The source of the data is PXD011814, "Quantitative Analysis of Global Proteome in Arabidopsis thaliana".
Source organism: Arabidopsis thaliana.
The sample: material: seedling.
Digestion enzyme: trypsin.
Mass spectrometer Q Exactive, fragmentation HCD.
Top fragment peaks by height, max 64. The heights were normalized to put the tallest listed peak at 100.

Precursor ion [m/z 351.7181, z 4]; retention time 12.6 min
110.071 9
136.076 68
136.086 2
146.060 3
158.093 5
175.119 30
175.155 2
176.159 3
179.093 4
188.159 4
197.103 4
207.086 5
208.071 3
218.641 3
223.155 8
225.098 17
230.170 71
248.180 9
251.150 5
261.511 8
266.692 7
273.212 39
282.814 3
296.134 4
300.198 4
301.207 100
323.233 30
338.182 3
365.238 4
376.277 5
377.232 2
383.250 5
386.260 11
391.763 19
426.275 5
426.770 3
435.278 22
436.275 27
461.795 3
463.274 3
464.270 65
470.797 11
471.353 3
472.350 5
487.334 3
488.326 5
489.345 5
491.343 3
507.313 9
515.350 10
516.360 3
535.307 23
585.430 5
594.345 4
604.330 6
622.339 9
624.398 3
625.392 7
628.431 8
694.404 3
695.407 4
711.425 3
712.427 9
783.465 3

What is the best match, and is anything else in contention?
(+229.16)-AYASHLK(+229.16)R
P(correct): 99%
Alternative assignments: nothing close

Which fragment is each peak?
110.071: immonium H
136.076: immonium Y
158.093: y1-NH3
175.119: y1
197.103: int. SH-CO
207.086: int. SH-H2O
223.155: int. HL-CO
225.098: int. SH
230.170: intact tag
251.150: int. HL
261.511: y4^3+
266.692: y2^2+
273.212: a1
296.134: int. ASH
301.207: b1
323.233: y3^2+
338.182: int. SHL
383.250: y4-NH3^2+
391.763: y4^2+
426.275: y5-H2O^2+
426.770: y5-NH3^2+
435.278: y5^2+
436.275: a2
461.795: y6-H2O^2+
464.270: b2
470.797: y6^2+
507.313: a3
515.350: y2-NH3
535.307: b3
594.345: a4
604.330: b4-H2O
622.339: b4
628.431: y3-NH3

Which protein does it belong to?
Small ribosomal subunit protein eS19z (RPS19A, Q9SGA6), residues 18 to 25 (not unique: other genes encoding it, 2).

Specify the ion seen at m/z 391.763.
Ion y4^2+ is the peak at m/z 391.763: the last 4 residues (HLKR), charge 2+.

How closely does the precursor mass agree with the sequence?
Compared with the calculated m/z (351.7185), the error amounts to -1.3 ppm.